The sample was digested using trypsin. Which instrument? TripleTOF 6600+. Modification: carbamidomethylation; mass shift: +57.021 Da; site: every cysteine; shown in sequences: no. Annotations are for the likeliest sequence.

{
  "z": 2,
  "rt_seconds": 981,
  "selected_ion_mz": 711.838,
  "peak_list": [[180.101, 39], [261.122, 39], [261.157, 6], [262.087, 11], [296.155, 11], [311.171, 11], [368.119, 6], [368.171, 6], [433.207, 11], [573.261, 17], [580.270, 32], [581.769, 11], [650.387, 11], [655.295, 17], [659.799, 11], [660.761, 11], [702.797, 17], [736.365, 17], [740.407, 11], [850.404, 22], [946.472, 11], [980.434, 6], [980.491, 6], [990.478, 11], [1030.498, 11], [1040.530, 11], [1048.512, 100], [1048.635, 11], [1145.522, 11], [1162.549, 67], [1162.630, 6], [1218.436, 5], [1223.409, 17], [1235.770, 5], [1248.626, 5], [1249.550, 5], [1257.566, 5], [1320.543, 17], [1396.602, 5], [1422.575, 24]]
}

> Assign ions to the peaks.
433.207 y3, 580.270 y4, 736.365 y6, 850.404 y7, 1048.512 y9, 1162.549 y10, 581.769 y10 2+, 655.295 y11 2+, 261.122 b2, 573.261 b5, 990.478 b9, 1030.498 y9-H2O, 1145.522 y10-NH3, 311.171 b3-CH4SO, 262.087 int M[Oxidation]N

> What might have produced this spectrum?
IM[Oxidation]NPTNGVFEER
Est. probability: 99%

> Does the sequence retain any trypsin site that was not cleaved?
The peptide contains none.